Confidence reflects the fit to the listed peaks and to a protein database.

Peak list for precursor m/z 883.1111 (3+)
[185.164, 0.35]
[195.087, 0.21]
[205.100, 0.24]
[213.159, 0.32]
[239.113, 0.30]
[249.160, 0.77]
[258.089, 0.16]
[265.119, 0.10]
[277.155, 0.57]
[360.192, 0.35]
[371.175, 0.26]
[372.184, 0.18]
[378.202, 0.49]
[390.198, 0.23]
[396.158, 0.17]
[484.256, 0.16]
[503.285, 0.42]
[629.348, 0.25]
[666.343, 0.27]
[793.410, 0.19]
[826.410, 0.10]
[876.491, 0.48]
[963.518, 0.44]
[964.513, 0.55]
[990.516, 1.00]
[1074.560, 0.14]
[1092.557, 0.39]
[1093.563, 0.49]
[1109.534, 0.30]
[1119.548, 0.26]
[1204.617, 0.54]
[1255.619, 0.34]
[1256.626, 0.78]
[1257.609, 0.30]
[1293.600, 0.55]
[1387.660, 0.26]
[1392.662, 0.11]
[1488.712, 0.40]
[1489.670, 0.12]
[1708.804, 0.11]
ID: VLENPC(+57.02)LIQSTVC(+71.04)EPTYGFIHR (40%); alternatively anything else (60%)
Observed mass: 2646.311 Da
Peak labels: 185.164 = a2, 213.159 = b2, 371.175 = PC(+57.02)L internal, 484.256 = PC(+57.02)LI internal, 629.348 = y5, 826.410 = b7, 990.516 = y8, 1119.548 = y9, 1255.619 = b11, 1293.600 = y10, 1392.662 = y11, 1708.804 = y14

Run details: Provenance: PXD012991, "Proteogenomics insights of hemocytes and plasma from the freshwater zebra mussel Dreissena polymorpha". The sample was obtained from Dreissena polymorpha. Cleavage enzyme: trypsin. MS instrument: Q Exactive.